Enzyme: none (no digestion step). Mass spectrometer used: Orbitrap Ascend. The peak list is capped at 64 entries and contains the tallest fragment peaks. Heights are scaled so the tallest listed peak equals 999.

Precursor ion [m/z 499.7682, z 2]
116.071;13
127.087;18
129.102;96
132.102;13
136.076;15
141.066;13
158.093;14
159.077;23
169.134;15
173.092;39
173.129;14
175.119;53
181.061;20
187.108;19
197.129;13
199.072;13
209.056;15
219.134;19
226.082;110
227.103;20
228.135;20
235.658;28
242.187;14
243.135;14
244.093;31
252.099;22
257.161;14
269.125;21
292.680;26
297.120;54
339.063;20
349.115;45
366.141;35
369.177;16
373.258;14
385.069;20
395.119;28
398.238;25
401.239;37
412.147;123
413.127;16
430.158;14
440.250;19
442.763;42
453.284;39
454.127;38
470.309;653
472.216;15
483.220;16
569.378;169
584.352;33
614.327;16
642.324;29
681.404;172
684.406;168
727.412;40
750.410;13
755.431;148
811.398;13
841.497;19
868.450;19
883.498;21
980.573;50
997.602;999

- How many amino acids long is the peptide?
  Residue count: 9.

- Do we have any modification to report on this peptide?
  No.

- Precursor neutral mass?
  In daltons, 997.522, from (m/z − 1.00728) × 2.

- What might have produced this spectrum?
    ENADVPVVR (99%)

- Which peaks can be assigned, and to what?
  158.093 [y1-17], 169.134 [internal VP-28], 175.119 [y1], 197.129 [internal VP], 226.082 [b2-18], 235.658 [y4^2+], 244.093 [b2], 257.161 [y2-17], 297.120 [b3-18], 373.258 [y3], 412.147 [b4-18], 413.127 [b4-17], 430.158 [b4], 453.284 [y4-17], 470.309 [y4], 569.378 [y5], 684.406 [y6]

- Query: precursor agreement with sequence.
  +2.6 ppm, based on a calculated m/z of 499.7669.

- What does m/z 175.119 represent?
  m/z 175.119 is identified as y1, representing the last residue (R), charge 1+.